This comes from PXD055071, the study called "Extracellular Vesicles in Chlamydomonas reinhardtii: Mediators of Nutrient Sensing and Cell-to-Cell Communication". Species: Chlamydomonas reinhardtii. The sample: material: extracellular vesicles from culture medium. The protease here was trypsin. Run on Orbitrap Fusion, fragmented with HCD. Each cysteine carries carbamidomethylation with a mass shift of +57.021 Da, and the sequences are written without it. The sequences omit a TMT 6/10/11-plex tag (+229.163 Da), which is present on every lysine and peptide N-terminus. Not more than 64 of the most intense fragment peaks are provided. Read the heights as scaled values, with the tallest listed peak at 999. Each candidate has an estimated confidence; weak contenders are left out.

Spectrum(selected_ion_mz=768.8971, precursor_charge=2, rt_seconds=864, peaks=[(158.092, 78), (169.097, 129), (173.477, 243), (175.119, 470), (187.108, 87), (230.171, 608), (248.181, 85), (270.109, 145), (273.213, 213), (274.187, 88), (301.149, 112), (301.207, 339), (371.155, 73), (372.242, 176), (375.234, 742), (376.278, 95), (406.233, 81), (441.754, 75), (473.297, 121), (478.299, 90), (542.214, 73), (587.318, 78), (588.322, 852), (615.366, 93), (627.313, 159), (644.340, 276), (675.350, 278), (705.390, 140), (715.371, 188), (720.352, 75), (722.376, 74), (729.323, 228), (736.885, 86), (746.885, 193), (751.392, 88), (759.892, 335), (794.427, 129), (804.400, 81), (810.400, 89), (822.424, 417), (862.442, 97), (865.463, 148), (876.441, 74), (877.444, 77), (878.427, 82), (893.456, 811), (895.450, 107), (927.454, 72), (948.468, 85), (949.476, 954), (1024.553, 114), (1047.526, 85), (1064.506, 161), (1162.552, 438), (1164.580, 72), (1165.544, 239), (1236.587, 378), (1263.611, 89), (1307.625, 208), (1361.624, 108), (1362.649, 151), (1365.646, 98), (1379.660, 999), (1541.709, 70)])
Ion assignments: 175.119 = y1, 274.187 = y2, 375.234 = y3, 644.340 = y6, 715.371 = y7, 862.442 = y8, 949.476 = y9, 1064.506 = y10, 1165.544 = y11, 1236.587 = y12, 301.207 = b1, 372.242 = b2, 473.297 = b3, 588.322 = b4, 675.350 = b5, 822.424 = b6, 893.456 = b7, 1047.526 = b9, 1162.552 = b10, 1263.611 = b11, 1362.649 = b12, 158.092 = y1-17, 627.313 = y6-17, 804.400 = b6-18, 273.213 = a1, 794.427 = a6, 865.463 = a7, 759.892 = p-18(2+), 169.097 = AP internal, 270.109 = PGD internal, 371.155 = PGDT internal, 230.171 = tag ion
Candidates, best first:
1. AATDSFAPGDTVR (99%)
Modified residues: only the fixed ones
Formula: C63[13C]4H106N17[15N]O23
Bond coverage: 11 of 12
Neutral mass: 1535.780 Da
Termini: one end was not made by the enzyme